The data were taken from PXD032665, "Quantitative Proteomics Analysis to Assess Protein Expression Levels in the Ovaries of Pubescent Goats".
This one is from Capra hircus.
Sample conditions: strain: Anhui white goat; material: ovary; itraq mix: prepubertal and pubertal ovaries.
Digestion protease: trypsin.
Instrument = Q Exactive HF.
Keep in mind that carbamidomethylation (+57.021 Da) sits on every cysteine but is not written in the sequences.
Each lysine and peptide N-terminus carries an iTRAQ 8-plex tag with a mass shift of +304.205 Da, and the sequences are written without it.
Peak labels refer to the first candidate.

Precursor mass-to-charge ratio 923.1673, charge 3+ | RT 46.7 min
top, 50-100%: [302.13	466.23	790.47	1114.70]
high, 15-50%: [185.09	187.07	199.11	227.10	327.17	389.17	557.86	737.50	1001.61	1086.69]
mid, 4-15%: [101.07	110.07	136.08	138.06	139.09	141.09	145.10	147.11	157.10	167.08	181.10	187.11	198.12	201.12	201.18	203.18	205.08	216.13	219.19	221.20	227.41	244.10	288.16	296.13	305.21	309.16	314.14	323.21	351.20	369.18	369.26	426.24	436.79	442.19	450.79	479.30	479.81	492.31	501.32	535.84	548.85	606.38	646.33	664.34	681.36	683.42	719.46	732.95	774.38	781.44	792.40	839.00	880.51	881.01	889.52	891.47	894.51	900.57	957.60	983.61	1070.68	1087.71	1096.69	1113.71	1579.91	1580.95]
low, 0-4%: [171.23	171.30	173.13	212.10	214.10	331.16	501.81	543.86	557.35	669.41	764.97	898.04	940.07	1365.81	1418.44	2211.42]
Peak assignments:
- y2 +EG, 205.08
- y3 +P, 302.13
- y4 +S, 389.17
- b1 +K, 737.50
- b1++, 369.26
- b2 +Y, 900.57
- b2++, 450.79
- b3 +T, 1001.61
- b3++, 501.32
- b4 +L, 1114.70
- b4++, 557.86
- b5++ +P, 606.38
- b7++ +PG, 683.42
- b8++ +V, 732.95
- b9 +D, 1579.91
- b9++, 790.47
- b10++ +P, 839.00
- b11++ +T, 889.52
- y2-H2O, 187.07
- b3-H2O, 983.61
- b3-H2O++, 492.31
- b4-H2O, 1096.69
- b4-H2O++, 548.85
- b11-H2O++, 880.51
- b11-NH3++, 881.01
- GV internal, 157.10
- SP-H2O internal, 167.08
- SL-CO internal, 173.13
- PT-H2O internal, 181.10
- SP internal, 185.09
- VS internal, 187.11
- PT internal, 199.11
- SL internal, 201.12
- PE internal, 227.10
- DPT-H2O internal, 296.13
- PTQ-H2O internal, 309.16
- DPT internal, 314.14
- PTQ internal, 327.17
- PPGV internal, 351.20
- PGVD internal, 369.18
- PTQV internal, 426.24
- DPTQ internal, 442.19
- PPGVD internal, 466.23
- immonium Q, 101.07
- immonium Y, 136.08
- intact tag, 305.21
Candidates:
1. KYTLPPGVDPTQVSSSLSPEG (0.99)
Modifications: only the fixed ones; Calculated mass: 2766.4901 Da; Error: -3.6 ppm; Backbone bonds with an ion: 13 of 20; Measured neutral mass: 2766.480 Da; Specificity: one end was not made by the enzyme